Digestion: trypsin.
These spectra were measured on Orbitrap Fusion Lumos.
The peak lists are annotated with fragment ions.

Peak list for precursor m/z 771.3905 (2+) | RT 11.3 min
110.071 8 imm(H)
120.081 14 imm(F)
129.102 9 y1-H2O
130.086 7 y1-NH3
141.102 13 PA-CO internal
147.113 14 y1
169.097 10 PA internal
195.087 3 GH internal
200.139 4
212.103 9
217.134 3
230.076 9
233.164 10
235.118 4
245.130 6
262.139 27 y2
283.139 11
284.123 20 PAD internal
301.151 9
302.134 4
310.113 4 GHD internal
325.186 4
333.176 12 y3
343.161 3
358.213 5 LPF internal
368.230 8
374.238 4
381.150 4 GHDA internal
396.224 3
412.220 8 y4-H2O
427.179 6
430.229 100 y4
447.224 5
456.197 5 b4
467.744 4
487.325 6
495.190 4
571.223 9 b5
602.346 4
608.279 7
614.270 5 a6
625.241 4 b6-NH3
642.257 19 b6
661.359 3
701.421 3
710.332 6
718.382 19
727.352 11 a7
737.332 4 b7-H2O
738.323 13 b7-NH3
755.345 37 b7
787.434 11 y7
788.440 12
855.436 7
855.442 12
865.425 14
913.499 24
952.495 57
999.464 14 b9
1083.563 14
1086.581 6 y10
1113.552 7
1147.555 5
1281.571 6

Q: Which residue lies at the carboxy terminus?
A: Lysine, i.e. K.

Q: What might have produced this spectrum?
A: {"FNGHDALPFIPADK": "confident"}

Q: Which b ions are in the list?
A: b4, b5, b6, b7 and b9.